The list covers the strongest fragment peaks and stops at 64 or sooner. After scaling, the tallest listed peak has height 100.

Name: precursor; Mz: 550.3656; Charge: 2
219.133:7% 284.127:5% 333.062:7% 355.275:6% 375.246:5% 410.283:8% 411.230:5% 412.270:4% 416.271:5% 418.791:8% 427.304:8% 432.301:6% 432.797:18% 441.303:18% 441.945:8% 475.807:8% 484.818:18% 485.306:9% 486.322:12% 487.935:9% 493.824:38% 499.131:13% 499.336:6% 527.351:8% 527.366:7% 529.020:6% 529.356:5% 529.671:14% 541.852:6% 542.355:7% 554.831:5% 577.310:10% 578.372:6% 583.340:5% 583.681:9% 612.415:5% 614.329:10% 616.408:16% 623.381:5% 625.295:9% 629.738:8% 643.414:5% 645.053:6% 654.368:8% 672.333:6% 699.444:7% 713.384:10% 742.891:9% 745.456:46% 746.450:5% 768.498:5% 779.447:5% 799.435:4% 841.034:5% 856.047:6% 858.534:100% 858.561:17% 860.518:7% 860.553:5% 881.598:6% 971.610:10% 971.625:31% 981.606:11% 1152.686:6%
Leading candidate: KILERKLSL
Assignment confidence: very high, 98%
PTMs: none | Formula: C50H94N14O13 | Intensity explained: 43% | Bond coverage: 7 of 8 | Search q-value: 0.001 | Protein: Glutamyl-tRNA(Gln) amidotransferase subunit B, mitochondrial (Gatb, Q99JT1) | Position in protein: 549-557 | Taxon: Mus musculus | Neutral mass: 1098.717 Da | Residues the ladder does not order: R5-K6
Fragment ions:
219.133:7%(y2) 284.127:5%(unknown) 333.062:7%(unknown) 355.275:6%(b3) 375.246:5%(unknown) 410.283:8%(unknown) 411.230:5%(unknown) 412.270:4%(unknown) 416.271:5%(unknown) 418.791:8%(unknown) 427.304:8%(unknown) 432.301:6%(b7-H2O++) 432.797:18%(unknown) 441.303:18%(b7++) 441.945:8%(unknown) 475.807:8%(b8-H2O++) 484.818:18%(b8++) 485.306:9%(unknown) 486.322:12%(y8++) 487.935:9%(unknown) 493.824:38%(unknown) 499.131:13%(unknown) 499.336:6%(unknown) 527.351:8%(unknown) 527.366:7%(unknown) 529.020:6%(unknown) 529.356:5%(unknown) 529.671:14%(unknown) 541.852:6%(precursor-NH3++) 542.355:7%(precursor-NH3++ isotope) 554.831:5%(unknown) 577.310:10%(unknown) 578.372:6%(unknown) 583.340:5%(unknown) 583.681:9%(unknown) 612.415:5%(unknown) 614.329:10%(unknown) 616.408:16%(y5) 623.381:5%(b5-NH3) 625.295:9%(unknown) 629.738:8%(unknown) 643.414:5%(unknown) 645.053:6%(unknown) 654.368:8%(unknown) 672.333:6%(unknown) 699.444:7%(unknown) 713.384:10%(unknown) 742.891:9%(unknown) 745.456:46%(y6) 746.450:5%(unknown) 768.498:5%(b6) 779.447:5%(unknown) 799.435:4%(unknown) 841.034:5%(unknown) 856.047:6%(unknown) 858.534:100%(y7) 858.561:17%(unknown) 860.518:7%(unknown) 860.553:5%(unknown) 881.598:6%(b7) 971.610:10%(unknown) 971.625:31%(y8) 981.606:11%(unknown) 1152.686:6%(unknown)

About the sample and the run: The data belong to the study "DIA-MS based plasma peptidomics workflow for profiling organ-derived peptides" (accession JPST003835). Sample species: Mus musculus. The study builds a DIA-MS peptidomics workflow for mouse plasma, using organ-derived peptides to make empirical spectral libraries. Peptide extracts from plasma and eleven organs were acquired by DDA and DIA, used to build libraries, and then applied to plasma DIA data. Recorded for this sample: material: liver; extract: endogenous peptide extract. No protease digestion was performed before the peptides were measured. The mass spectrometer was timsTOF HT.